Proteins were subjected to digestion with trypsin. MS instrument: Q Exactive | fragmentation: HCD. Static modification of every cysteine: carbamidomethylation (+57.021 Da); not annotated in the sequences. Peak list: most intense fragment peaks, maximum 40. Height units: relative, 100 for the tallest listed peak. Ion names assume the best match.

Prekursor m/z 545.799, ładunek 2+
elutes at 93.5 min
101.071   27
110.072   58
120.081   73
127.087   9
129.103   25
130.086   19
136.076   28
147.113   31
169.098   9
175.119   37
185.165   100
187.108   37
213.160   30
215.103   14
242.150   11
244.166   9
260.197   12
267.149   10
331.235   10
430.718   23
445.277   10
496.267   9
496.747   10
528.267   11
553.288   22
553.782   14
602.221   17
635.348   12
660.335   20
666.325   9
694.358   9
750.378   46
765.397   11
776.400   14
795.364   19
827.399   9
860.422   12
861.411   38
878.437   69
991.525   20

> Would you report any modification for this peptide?
Yes, it bears oxidation to kynurenine on W5.

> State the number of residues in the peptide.
Length: 9 residues.

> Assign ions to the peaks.
imm. Q: 101.071
y1-H2O: 129.103
y1-NH3: 130.086
y1: 147.113
a2: 185.165
b2: 213.160
internal LQ: 242.150
y2: 260.197
y3: 331.235
y7-H2O^2: 430.718
y4: 445.277
y8^2: 496.267
y5: 635.348
y6: 750.378
y7-H2O: 860.422
y7-NH3: 861.411
y7: 878.437
y8: 991.525

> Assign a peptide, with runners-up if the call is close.
  VLQDW(+3.99)NALK (confidence 90%)

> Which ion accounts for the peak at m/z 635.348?
The peak at m/z 635.348 is assigned to y5, which represents the last 5 residues (WNALK), charge 1+.